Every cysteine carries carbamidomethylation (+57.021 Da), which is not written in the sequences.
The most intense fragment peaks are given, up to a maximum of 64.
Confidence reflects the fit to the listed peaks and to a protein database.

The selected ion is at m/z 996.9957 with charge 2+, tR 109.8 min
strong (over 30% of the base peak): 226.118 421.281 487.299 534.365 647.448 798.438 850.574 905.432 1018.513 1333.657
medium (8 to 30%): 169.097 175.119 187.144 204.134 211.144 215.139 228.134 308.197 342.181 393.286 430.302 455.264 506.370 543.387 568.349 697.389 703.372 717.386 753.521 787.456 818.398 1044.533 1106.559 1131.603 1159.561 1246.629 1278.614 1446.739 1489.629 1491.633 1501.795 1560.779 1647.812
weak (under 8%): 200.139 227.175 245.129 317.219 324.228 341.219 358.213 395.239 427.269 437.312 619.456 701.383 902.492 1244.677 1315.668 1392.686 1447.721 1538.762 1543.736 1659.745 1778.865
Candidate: TIMSNLSDLLSDTDVNVR
Reliability: almost certain, 99%
Elemental formula: C82H141N23O32S
Calculated monoisotopic mass: 1991.9834 Da
Mass error: -3.3 ppm
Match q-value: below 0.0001
Protein match: Condensin complex subunit 1 C-terminal domain-containing protein (g.12729, A0A1B6ESR5)
Neutral mass: 1991.977 Da
Residues whose order the peaks leave open: T1-I2, T13-D14, V15-V17
Annotation: 175.119 = y1, 187.144 = a2, 215.139 = b2, 487.299 = y4, 703.372 = y6, 818.398 = y7, 905.432 = y8, 1018.513 = y9, 1131.603 = y10, 1246.629 = y11, 1333.657 = y12, 1446.739 = y13, 1560.779 = y14, 1647.812 = y15, 1778.865 = y16

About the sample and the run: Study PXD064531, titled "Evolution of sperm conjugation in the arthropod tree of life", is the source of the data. Recorded for this sample: organism: Cuerna striata; material: spermatostyles (pooled from several males); extract: SDS-PAGE gel slice, in-gel tryptic digest; fraction: gel slice 3. The peptides result from digestion with trypsin. MS instrument: Orbitrap Fusion Lumos.